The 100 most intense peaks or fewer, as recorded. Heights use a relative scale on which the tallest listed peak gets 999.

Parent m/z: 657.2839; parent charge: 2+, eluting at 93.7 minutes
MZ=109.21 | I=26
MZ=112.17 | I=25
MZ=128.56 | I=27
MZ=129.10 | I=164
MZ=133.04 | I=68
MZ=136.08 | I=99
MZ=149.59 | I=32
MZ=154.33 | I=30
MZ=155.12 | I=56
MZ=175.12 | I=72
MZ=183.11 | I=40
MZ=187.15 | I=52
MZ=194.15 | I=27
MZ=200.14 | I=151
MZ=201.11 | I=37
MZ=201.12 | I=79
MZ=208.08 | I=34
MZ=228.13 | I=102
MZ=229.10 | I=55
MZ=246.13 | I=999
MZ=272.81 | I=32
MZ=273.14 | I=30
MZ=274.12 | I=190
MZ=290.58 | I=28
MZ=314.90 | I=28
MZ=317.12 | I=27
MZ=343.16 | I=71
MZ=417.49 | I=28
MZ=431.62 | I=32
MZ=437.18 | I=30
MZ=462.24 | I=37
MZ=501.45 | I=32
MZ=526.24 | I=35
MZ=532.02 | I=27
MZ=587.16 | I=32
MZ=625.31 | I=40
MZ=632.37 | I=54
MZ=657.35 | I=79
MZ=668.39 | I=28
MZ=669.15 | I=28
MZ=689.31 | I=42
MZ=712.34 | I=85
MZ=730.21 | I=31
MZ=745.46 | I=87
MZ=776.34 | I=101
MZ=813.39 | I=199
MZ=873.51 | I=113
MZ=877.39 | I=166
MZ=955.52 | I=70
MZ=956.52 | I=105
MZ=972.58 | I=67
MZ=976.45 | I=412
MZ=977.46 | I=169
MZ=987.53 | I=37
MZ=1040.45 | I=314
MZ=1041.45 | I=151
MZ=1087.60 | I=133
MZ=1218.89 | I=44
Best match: C[Carbamidomethyl]IYTSYFM[Oxidation]GR (99%)
Bond coverage: 6 of 9
From protein: Stabilin-2 (STAB2, Q8WWQ8)
Residues: 1307-1316
Organism: Homo sapiens
Ions assigned: 246.13 [a2], 976.45 [y8-CH4SO], 1040.45 [y8], 813.39 [y7-CH4SO], 274.12 [b2], 977.46 [y8-CH4SO isotope], 877.39 [y7], 1041.45 [y8 isotope], 776.34 [y6], 136.08 [imm. Y], 712.34 [y6-CH4SO], 175.12 [y1], 133.04 [a1], 689.31 [y5], 625.31 [y5-CH4SO], 526.24 [y4], 437.18 [b3]

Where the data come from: organism=Homo sapiens. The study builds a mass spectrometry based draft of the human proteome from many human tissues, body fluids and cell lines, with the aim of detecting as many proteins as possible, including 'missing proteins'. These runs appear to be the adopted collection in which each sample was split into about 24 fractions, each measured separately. Cleavage enzyme: trypsin. Tandem mass spectra were obtained by HCD.